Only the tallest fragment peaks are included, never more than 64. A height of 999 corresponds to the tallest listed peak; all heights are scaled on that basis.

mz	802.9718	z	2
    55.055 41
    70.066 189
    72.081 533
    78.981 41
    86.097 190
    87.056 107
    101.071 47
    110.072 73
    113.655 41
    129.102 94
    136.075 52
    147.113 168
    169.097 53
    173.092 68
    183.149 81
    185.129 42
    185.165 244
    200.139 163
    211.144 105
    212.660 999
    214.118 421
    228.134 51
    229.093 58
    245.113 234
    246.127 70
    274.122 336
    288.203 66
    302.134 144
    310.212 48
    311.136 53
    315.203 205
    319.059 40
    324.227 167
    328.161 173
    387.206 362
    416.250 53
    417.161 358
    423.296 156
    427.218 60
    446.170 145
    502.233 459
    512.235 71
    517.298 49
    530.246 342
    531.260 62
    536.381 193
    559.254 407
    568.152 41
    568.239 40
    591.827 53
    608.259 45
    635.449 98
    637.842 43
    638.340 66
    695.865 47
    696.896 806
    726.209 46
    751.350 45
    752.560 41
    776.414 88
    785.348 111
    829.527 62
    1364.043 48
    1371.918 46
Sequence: LVPILVGHPSASTSVK, 0.90
Modifications: none | Calculated monoisotopic mass: 1603.9297 Da | Precursor mass error: -0.4 ppm | Bond coverage: 7 of 15 | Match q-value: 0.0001 | Species: Cryptococcus neoformans | Measured neutral mass: 1603.929 Da | Residues the ladder does not order: L1-V2, G7-H8, P9-V15
Fragment matches: 696.896: y14^2+ | 72.081: V immonium | 185.165: a2 | 315.203: y3-H2O | 536.381: b5 | 86.097: L/I immonium | 70.066: P immonium | 147.113: y1 | 324.227: int PIL | 423.296: b4 | 635.449: b6 | 129.102: y1-H2O | 776.414: y8 | 110.072: H immonium | 829.527: b8 | 416.250: y4-H2O | 591.827: y12^2+ | 310.212: b3

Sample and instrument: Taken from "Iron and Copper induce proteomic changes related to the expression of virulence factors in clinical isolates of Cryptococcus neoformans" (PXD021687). The biological source of the sample is Cryptococcus neoformans VNI. Experimental condition: strain: clinical isolate 2807 (VNI); material: cytoplasmic protein extract of yeast cells; medium: minimal medium. Protease: trypsin. Which instrument? Q Exactive HF.